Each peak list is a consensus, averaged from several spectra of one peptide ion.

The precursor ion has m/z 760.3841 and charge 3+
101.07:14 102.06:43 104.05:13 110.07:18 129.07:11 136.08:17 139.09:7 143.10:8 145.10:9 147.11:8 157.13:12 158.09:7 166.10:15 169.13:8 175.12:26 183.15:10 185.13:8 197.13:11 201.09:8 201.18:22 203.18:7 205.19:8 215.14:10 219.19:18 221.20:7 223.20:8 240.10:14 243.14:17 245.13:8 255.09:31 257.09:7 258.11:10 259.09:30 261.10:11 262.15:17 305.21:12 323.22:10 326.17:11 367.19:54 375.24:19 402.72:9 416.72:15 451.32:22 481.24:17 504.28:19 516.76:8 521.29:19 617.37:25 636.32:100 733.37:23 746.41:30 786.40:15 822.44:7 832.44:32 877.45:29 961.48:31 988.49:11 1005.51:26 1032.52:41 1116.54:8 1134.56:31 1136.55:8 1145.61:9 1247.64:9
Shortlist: {"(+304.21)-TDDPVEAIEQMEIELSR": 0.99}
Modified residues: an iTRAQ 8-plex tag on the N-terminus | Chemical formula: C89[13C]7H159N24[15N]O36S | Calculated monoisotopic mass: 2278.1305 Da | Explained intensity: 65% | Backbone bonds with an ion: 15 of 16 | Protein: Chromosome partition protein MukB (mukB, P22523) | Taxon: Escherichia coli
What each peak is:
Imm-Q: 101.07
Imm-E: 102.06
Imm-M: 104.05
internal AI-28: 157.13
y1-17: 158.09
internal PV-28: 169.13
y1: 175.12
internal AI: 185.13
internal PV: 197.13
internal EA: 201.09
internal IE-28: 215.14
internal EQ-18: 240.10
internal IE: 243.14
y2-17: 245.13
internal EQ: 258.11
internal ME: 261.10
y2: 262.15
whole tag: 305.21
internal PVE: 326.17
y3: 375.24
y4: 504.28
b2: 521.29
y5: 617.37
b3: 636.32
b4: 733.37
y6: 746.41
y14^2: 822.44
b5: 832.44
y7: 877.45
b6: 961.48
y8-17: 988.49
y8: 1005.51
b7: 1032.52
y9-18: 1116.54
y9: 1134.56
b8: 1145.61
y10: 1247.64

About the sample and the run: Material from Escherichia coli was analysed. The method of fragmentation was HCD.